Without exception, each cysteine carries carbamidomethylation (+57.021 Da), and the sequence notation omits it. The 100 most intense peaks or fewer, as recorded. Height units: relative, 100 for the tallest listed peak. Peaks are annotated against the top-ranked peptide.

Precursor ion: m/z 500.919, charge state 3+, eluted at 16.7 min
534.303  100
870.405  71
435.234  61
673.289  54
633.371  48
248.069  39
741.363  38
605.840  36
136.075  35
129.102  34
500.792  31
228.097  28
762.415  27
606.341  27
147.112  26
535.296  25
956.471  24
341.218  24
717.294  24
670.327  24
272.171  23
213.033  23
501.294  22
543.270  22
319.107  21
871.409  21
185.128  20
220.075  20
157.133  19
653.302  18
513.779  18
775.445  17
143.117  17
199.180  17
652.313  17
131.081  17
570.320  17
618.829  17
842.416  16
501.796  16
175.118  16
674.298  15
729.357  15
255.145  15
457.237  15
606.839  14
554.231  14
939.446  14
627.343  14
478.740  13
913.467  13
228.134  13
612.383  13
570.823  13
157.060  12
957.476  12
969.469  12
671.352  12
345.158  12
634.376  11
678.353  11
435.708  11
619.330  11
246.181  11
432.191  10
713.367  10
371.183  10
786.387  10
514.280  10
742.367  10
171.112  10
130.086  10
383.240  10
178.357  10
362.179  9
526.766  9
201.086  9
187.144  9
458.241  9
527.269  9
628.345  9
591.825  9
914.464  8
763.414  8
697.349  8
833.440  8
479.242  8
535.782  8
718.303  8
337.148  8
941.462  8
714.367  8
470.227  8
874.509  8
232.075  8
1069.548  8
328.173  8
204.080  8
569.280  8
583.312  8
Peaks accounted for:
b2	248.069
y1-18	129.102
y1	147.112
y7	956.471
int(LIN)	341.218
y4	543.270
b3	319.107
a2	220.075
y10-17^2	618.829
y7-17	939.446
y10^2	627.343
y7^2	478.740
y7 M+1	957.476
int(CAL)	345.158
y10-17^2 M+1	619.330
y2	246.181
b4	432.191
y1-17	130.086
y3	383.240
y8-17^2	526.766
int(CALI)	458.241
y8-17^2 M+1	527.269
y9^2	591.825
y5-17	697.349
y7^2 M+1	479.242
y7-17^2	470.227
y8	1069.548
y9-17^2	583.312
Possible sequences:
1. SCALINQK[Carbamyl]CHVK (confidence 90%)
PTMs: carbamylation on K8
Theoretical neutral mass: 1499.7337 Da
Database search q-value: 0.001
Observed mass: 1499.735 Da

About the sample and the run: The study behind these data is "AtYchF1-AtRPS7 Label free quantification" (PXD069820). The biological source of the sample is Arabidopsis thaliana. Sample conditions: material: whole seedlings; time: 11 days old. enzyme=trypsin. MS instrument: Orbitrap Fusion Lumos | fragmentation: HCD.